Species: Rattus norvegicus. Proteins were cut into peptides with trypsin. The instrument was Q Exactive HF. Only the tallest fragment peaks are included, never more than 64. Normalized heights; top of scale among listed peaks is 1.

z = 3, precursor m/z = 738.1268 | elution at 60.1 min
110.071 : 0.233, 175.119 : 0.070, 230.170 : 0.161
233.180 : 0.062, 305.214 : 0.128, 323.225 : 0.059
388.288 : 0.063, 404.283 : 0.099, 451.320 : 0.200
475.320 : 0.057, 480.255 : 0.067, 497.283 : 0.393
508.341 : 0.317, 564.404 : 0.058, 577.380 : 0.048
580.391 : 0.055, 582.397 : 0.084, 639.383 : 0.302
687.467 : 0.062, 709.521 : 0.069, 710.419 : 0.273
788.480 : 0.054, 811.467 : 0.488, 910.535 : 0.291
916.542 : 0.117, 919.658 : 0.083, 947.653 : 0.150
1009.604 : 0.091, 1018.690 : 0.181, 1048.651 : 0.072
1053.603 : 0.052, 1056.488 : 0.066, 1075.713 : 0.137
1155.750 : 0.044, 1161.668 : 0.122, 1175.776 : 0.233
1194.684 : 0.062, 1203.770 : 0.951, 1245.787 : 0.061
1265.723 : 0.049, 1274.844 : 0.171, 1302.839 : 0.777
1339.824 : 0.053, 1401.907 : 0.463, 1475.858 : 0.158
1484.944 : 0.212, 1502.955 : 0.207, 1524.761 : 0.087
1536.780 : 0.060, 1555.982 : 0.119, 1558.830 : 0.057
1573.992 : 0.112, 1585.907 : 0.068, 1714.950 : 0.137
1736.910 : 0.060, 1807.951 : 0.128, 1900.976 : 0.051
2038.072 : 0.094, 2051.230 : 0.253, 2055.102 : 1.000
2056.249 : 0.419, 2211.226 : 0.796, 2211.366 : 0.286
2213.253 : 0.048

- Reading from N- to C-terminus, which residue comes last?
  Lysine (K).

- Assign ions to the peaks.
  451.32 is y1 +K[+304.2071]; 508.34 is y2 +G; 639.38 is y3 +M; 710.42 is y4 +A; 811.47 is y5 +T; 910.54 is y6 +V; 1009.60 is y7 +V; 1194.68 is y9 +GQ; 1265.72 is y10 +A; 1475.86 is y12 +PI; 947.65 is b3 +[+304.2071]-K[+304.2071]PI; 1018.69 is b4 +A; 1075.71 is b5 +G; 1203.77 is b6 +Q; 1302.84 is b7 +V; 1401.91 is b8 +V; 1502.96 is b9 +T; 1573.99 is b10 +A; 1484.94 is b9-H2O; 1555.98 is b10-H2O; 709.52 is a1; 919.66 is a3; 1175.78 is a6; 1274.84 is a7; 305.21 is tag ion

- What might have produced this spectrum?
  [+304.2071]-K[+304.2071]PIAGQVVTAMGK[+304.2071]
Assignment confidence: high, 99%
Competing matches: none found
Looks chimeric with: [+304.2071]-LIQEQHPEEELIK[+304.2071], charge 3, m/z 738.76; its peaks: 564.40 is y2; 788.48 is b4; 916.54 is b5; 1053.60 is b6; 1161.67 is y7